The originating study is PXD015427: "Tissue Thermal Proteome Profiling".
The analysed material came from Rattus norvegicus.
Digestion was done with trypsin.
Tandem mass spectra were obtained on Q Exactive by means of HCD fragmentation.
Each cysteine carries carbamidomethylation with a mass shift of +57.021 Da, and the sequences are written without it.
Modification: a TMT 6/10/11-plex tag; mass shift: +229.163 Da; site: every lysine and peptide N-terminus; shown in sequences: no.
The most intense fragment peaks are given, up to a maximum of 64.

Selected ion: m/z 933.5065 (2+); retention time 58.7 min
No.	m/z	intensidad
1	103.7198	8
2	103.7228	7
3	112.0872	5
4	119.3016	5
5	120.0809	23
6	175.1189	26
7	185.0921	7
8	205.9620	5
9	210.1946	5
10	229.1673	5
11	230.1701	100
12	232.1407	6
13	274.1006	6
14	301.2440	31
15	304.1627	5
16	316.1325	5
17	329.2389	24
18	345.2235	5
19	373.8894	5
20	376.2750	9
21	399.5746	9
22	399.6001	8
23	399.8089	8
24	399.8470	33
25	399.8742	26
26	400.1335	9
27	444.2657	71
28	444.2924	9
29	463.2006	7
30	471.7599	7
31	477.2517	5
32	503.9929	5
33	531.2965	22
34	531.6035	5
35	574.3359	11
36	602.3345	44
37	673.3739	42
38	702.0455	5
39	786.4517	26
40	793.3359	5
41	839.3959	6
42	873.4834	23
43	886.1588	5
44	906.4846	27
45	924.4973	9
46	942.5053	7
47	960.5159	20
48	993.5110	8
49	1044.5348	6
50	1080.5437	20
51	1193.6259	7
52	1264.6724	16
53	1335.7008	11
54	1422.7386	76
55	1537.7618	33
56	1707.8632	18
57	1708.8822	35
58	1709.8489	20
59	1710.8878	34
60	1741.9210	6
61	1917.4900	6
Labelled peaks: 175.1189 is y1+; 232.1407 is y2+; 345.2235 is y3+; 444.2924 is y4+; 906.4846 is y8+; 993.5110 is y9+; 1080.5437 is y10+; 1193.6259 is y11+; 1264.6724 is y12+; 1335.7008 is y13+; 1537.7618 is y15+; 329.2389 is b1+; 444.2657 is b2+; 531.2965 is b3+; 602.3345 is b4+; 673.3739 is b5+; 786.4517 is b6+; 873.4834 is b7+; 960.5159 is b8+; 574.3359 is y5-NH3+; 942.5053 is b8-H2O+; 301.2440 is a1+; 924.4973 is prec-H2O++; 185.0921 is internal SP; 274.1006 is internal DSA; 316.1325 is internal PSM; 463.2006 is internal PSMF; 112.0872 is immonium R-NH3; 120.0809 is immonium F; 230.1701 is cleaved tag
Rank 1: VDSAALSSPSMFVLGR, 99%
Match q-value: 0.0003 | From protein: Nuclear pore complex protein Nup153 (Nup153, P49791) | Organism: Rattus norvegicus | Order not shown by the fragments: P9-F12